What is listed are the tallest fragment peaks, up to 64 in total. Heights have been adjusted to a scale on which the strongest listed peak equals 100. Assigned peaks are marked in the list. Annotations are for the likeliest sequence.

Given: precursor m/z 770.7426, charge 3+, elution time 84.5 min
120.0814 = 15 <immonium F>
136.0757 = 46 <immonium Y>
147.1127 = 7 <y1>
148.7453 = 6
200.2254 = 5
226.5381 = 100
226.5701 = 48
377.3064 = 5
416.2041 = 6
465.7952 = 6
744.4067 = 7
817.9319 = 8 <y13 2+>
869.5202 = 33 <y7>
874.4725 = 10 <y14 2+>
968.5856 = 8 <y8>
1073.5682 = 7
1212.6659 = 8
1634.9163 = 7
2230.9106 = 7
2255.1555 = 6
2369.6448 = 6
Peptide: AGYGTILFFEDQVPVRELQK
Probability: 90%
Lower-ranked matches: none close
Formula: C107H164N26O31; Calculated mass: 2309.2056 Da; Mass error: +0.2 ppm; Measured neutral mass: 2309.206 Da

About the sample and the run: organism=Fomitopsis pinicola. The peptides come from proteins digested with trypsin. Measured on Orbitrap Exploris 480.